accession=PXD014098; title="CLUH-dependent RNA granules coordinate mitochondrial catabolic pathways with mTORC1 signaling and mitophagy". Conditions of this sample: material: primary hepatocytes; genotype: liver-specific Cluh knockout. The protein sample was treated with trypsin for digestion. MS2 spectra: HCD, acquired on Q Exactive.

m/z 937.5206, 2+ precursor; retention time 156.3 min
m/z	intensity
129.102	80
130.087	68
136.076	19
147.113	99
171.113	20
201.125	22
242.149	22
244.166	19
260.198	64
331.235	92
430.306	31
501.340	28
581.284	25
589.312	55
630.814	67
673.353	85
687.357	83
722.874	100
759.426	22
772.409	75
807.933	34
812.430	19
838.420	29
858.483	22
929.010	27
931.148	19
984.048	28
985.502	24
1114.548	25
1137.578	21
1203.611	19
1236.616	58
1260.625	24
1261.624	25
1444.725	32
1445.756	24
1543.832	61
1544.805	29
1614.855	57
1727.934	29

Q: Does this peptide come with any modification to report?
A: Affirmative: carbamidomethylation on C10.

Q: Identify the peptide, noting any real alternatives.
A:
1. FGRIDVAVNC[+57.0215]AGIAVAIK: confident

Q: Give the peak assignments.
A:
  147.113 y1
  260.198 y2
  331.235 y3
  430.306 y4
  501.340 y5
  589.312 b5
  759.426 b7
  858.483 b8
  1203.611 b11
  1260.625 b12
  630.814 b12²⁺
  687.357 b13²⁺
  1444.725 b14
  722.874 b14²⁺
  1543.832 b15
  772.409 b15²⁺
  1614.855 b16
  807.933 b16²⁺
  1727.934 b17
  129.102 y1-H2O
  130.087 y1-NH3
  1114.548 b10-H2O
  929.010 prec-NH3²⁺
  171.113 internal VA
  242.149 internal AGI
  1261.624 b12 isotope